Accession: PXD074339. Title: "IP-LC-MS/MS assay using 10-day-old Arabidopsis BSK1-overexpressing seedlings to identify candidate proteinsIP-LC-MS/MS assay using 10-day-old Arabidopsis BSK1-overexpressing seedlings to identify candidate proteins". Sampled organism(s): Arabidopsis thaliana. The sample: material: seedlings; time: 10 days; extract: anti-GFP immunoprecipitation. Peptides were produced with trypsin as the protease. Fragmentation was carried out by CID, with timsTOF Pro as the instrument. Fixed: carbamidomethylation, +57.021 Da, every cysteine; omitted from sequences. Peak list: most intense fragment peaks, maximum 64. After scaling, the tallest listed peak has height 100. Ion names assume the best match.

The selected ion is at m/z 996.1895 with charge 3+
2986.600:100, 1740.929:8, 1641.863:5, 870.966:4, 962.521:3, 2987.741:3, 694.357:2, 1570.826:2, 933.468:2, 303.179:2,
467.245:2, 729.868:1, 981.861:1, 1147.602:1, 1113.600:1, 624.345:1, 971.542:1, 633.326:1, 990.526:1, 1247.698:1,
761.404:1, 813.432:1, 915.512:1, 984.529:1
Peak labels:
303.179 y2
467.245 y8^2+
633.326 y5
761.404 y6
870.966 b17^2+
915.512 y17^2+
933.468 y8
962.521 b19-NH3^2+
990.526 prec-NH3^3+
1113.600 b22^2+
1147.602 y10
1570.826 b15
1641.863 b16
1740.929 b17
2986.600 prec
Proposed peptides:
1. AHGSTLFTRGETQALAVVTLGDKQMAQR, 0.90
Calculated monoisotopic mass: 2985.5454 Da | Error: +0.4 ppm | Backbone bonds with an ion: 9 of 27 | Stretches of unproven order: A1-E11, T12-L15, T19-L20, G21-D22, Q24-A26, Q27-R28